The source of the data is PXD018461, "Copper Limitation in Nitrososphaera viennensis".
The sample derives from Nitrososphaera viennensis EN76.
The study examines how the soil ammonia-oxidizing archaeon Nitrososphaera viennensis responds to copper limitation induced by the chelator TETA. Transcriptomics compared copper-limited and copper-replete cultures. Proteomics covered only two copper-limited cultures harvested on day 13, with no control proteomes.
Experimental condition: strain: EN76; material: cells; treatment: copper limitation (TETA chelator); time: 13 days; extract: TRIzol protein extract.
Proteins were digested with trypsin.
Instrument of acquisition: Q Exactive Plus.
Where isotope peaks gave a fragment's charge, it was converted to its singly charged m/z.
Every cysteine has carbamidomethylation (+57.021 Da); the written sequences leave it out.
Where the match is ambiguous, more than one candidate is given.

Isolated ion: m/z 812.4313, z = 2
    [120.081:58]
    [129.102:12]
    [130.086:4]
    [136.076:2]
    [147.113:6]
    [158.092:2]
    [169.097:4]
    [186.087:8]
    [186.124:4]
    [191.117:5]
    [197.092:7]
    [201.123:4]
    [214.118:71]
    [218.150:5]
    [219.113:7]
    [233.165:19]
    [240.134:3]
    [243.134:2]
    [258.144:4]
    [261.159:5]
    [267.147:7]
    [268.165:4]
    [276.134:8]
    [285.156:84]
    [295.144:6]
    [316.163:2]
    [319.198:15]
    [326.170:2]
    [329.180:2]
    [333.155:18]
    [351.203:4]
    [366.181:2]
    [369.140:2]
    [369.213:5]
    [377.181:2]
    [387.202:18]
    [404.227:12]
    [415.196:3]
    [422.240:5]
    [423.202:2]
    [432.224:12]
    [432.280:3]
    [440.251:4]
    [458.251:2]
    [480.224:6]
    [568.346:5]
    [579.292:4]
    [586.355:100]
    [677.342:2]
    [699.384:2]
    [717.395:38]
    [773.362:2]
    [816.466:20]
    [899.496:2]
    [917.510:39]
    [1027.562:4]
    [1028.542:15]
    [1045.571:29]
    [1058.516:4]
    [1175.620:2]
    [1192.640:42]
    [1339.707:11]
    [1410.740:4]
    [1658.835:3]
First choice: VNAFFQTVMPGLTAK
Confidence in the match: 0.99
PTMs: none | Precursor mass error: -0.6 ppm | Explained intensity: 89% | Backbone bonds with an ion: 12 of 14 | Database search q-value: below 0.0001 | Order not fixed by the main ion series: V1-N2, P10-G11
Ion assignments: 586.355 y(6), 285.156 b(3), 214.118 b(2), 120.081 imm F, 1192.640 y(11), 917.510 y(9), 717.395 y(7), 1045.571 y(10), 816.466 y(8), 333.155 int. NAF, 319.198 y(3), 1028.542 y(10)-NH3, 404.227 a(4), 129.102 y(1)-H2O, 432.224 b(4), 1339.707 y(12), 186.087 int. NA, 276.134 int. FQ, 219.113 int. AF, 267.147 b(3)-H2O, 197.092 b(2)-NH3, 147.113 y(1), 480.224 int. NAFF, 295.144 int. FF, 218.150 y(2), 568.346 y(6)-H2O, 369.213 int. PGLT, 191.117 int. AF-CO, 268.165 int. PGL, 440.251 int. PGLTA, 201.123 y(2)-NH3, 186.124 a(2), 579.292 b(5), 1027.562 y(10)-H2O, 130.086 y(1)-NH3, 1410.740 y(13), 415.196 b(4)-NH3, 432.280 y(4), 158.092 int. NA-CO, 699.384 y(7)-H2O, 366.181 int. AFF, 423.202 int. FFQ, 1175.620 y(11)-NH3, 377.181 int. FQT, 329.180 int. QTV, 899.496 y(9)-H2O